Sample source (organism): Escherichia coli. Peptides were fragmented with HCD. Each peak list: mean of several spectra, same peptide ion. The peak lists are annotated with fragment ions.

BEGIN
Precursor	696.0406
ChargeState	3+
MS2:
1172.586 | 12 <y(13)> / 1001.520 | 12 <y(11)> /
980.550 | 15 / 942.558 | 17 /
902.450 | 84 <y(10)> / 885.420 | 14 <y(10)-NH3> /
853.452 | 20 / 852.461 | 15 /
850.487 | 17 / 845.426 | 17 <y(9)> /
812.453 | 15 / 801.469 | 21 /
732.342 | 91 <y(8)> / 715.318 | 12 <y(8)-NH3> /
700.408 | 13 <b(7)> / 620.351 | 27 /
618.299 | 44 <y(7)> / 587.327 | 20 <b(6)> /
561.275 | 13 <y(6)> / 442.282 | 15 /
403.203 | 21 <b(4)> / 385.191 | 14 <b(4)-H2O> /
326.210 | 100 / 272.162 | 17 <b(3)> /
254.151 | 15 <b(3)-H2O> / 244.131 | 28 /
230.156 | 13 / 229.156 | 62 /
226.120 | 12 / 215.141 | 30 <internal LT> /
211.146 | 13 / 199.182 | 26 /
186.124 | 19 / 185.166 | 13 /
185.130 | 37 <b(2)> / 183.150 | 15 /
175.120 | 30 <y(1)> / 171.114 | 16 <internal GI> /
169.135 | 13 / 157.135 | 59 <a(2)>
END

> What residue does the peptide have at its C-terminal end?
That is arginine (R).

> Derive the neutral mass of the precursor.
2085.100 Da, i.e. (m/z − 1.00728) × 3.

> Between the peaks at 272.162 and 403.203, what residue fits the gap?
The observed gap, 131.041, agrees with the residue mass of methionine (M), 131.040.

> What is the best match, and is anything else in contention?
AISMLAILTGNVGINGGNSGAR
Est. probability: 99%

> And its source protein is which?
Dimethyl sulfoxide reductase DmsA (dmsA, P18775), residues 400 to 421.

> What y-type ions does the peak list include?
y1, y6, y7, y8, y9, y10, y11 and y13.

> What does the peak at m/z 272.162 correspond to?
Peak at m/z 272.162, assigned b(3): the first 3 residues (AIS), charge 1+.

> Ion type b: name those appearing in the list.
b2, b3, b4, b6 and b7.